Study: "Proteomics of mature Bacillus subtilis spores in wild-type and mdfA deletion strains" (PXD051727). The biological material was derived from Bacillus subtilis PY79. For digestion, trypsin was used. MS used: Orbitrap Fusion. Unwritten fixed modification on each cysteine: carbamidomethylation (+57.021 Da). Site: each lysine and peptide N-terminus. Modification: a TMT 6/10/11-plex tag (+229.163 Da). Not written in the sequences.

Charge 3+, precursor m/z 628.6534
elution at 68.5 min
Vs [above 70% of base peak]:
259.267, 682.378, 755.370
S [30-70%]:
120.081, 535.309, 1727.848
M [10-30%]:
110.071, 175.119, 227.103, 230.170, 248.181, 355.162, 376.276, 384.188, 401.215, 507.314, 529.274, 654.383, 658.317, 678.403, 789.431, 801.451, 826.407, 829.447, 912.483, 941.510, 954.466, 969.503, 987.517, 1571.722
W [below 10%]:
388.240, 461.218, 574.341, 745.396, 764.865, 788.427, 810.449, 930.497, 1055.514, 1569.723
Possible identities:
1. GTFFFTGAAPEQPER (99%)
Mods: only the fixed ones; Monoisotopic mass: 1882.9417 Da; Precursor mass error: -1.7 ppm; Cleavages seen: 12 of 14; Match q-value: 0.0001; Measured neutral mass: 1882.938 Da
Annotation: 120.081 Imm-F | 175.119 y1 | 227.103 internal PE | 230.170 cleaved tag | 355.162 internal PEQ | 384.188 y3-NH3 | 388.240 b2 | 401.215 y3 | 507.314 a3 | 529.274 y4 | 535.309 b3 | 654.383 a4 | 658.317 y5 | 682.378 b4 | 755.370 y6 | 801.451 a5 | 826.407 y7 | 829.447 b5 | 912.483 b6-H2O | 930.497 b6 | 954.466 y9 | 969.503 b7-H2O | 987.517 b7 | 1055.514 y10